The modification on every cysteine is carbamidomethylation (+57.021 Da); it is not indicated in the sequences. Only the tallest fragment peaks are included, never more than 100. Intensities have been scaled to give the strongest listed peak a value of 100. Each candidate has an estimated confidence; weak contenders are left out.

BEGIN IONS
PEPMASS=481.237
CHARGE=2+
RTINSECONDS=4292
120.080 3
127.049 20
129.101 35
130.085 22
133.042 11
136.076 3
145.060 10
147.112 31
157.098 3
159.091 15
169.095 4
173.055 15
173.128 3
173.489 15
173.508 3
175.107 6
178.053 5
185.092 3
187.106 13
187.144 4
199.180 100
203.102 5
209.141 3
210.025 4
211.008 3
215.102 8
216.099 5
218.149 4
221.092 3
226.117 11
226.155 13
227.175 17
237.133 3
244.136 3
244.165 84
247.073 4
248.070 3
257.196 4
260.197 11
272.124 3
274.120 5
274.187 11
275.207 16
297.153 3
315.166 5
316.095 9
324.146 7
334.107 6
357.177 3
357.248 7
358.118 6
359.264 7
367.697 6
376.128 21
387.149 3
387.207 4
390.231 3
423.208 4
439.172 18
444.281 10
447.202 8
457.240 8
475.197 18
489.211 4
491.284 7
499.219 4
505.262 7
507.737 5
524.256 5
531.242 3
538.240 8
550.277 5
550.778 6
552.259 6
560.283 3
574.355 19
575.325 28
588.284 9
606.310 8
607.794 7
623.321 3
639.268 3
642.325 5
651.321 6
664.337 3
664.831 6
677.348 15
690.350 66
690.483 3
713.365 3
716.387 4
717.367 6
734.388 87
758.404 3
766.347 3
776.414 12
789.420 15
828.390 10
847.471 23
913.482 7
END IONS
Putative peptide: GDVDMSLPK, probability 0.99
Chemical formula: C40H68N10O15S
Bonds covered: 7 of 8
From protein: AHNAK nucleoprotein (Ahnak, E9Q616)
Taxon: Mus musculus
Peak assignments: y2 (244.165), y6 (690.350), y1-H2O (129.101), y1 (147.112), y5 (575.325), y1-NH3 (130.085), y7 (789.420), b2 (173.055), y2-H2O (226.155), y4 (444.281), a2 (145.060), int DMS-H2O (316.095), y3 (357.248), int DMS (334.107), b3 (272.124), b4 (387.149)
Another precursor seems to contribute: LLCSQVLK (2+), giving b2 (227.175), y2 (260.197), y3 (359.264), b3 (387.207), y5 (574.355), y6 (734.388), y7 (847.471)

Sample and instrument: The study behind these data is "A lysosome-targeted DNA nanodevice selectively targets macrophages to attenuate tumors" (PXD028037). Species: Mus musculus. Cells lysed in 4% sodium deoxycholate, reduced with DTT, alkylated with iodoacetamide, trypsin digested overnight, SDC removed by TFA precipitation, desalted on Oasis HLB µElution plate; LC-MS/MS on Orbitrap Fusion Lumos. Digestion protease: trypsin. The peptide ions were fragmented by HCD; the mass spectrometer was Orbitrap Fusion Lumos.